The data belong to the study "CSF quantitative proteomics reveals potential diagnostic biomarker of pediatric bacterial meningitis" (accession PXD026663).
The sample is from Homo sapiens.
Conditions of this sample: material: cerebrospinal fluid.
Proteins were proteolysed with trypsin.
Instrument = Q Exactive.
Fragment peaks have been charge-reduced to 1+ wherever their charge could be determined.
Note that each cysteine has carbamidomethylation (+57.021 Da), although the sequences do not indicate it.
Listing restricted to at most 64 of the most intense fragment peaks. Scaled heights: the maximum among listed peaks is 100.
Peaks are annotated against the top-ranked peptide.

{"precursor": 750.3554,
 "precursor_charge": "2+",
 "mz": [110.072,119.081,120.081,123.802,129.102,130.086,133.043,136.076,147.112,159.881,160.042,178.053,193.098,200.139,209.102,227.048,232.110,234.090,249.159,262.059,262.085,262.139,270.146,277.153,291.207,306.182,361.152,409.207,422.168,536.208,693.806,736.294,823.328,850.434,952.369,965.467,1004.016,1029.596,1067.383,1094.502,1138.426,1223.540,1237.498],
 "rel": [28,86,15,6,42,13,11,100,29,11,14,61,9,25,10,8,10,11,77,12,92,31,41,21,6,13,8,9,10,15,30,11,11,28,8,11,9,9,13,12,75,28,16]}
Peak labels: 120.081 is Imm-F, 129.102 is y_1-H2O, 130.086 is y_1-NH3, 136.076 is Imm-Y, 147.112 is y_1, 249.159 is a_2, 262.139 is y_2, 277.153 is b_2, 409.207 is y_3, 693.806 is y_11 2+, 850.434 is y_7, 965.467 is y_8, 1094.502 is y_9, 1223.540 is y_10
Leading candidate: IYEEN(deam)DRAVFDK
Match confidence: 95%
Mods: deamidation on N5; Formula: C66H98N16O24; Mass error: +1.5 ppm; Matched intensity: 41%; Cleavages seen: 8 of 11; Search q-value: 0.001; Protein match: Secretogranin-3 (SCG3, Q8WXD2); Protein positions: 159-170; Organism: Homo sapiens; Order not fixed by the main ion series: D6-V9